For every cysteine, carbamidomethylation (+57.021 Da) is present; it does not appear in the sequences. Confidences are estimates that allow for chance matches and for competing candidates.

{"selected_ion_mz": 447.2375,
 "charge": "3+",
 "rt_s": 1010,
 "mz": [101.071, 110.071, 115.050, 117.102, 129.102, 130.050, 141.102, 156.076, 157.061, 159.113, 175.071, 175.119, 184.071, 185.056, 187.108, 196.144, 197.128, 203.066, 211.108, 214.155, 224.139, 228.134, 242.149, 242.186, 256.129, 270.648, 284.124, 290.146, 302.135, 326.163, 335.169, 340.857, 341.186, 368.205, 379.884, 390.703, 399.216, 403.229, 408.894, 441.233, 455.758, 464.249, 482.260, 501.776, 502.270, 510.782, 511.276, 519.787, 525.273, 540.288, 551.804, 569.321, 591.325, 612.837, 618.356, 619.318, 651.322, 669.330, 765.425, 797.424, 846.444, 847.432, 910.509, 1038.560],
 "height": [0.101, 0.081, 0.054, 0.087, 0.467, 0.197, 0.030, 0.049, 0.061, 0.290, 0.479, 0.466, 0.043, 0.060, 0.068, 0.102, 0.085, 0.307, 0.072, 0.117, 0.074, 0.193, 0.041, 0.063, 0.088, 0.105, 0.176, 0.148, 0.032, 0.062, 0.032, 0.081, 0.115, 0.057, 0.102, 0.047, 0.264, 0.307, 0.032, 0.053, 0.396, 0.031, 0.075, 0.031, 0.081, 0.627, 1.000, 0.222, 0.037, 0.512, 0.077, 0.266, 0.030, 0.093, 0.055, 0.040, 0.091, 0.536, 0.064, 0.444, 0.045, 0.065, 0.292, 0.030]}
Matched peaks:
immonium Q	101.071
immonium H	110.071
internal-SV-CO	159.113
a2	175.071
y1	175.119
b2-H2O	185.056
internal-SV	187.108
b2	203.066
internal-QL-CO	214.155
internal-VQ	228.134
internal-QL	242.149
internal-LK	242.186
y4^2+	270.648
b3-H2O	284.124
y2	290.146
b3	302.135
y5-H2O^2+	326.163
y5^2+	335.169
y9^3+	379.884
y6-NH3^2+	390.703
y6^2+	399.216
y3	403.229
y10^3+	408.894
precursor-H2O^3+	441.233
y7^2+	455.758
y8-H2O^2+	510.782
y8-NH3^2+	511.276
y8^2+	519.787
y4	540.288
y9^2+	569.321
y10^2+	612.837
y5-H2O	651.322
y5	669.330
y6	797.424
y7	910.509
y8	1038.560
Sequences that fit:
* DSVQLKEHLDR | 99%
PTMs: none; Monoisotopic mass: 1338.6892 Da; Mass error: +1.1 ppm; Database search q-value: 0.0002; Source protein: Protein Niban 1 (NIBAN1, Q9BZQ8); Species: Homo sapiens; Order taken from the database: none

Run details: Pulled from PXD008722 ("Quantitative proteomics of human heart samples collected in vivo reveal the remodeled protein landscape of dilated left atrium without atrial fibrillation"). The sample comes from Homo sapiens. Sample details: material: right atrium biopsy; clinical group: mitral valve regurgitation; fraction: 6. Enzymatic digestion was performed using trypsin. The mass spectrometer used was Q Exactive, with HCD as the fragmentation method.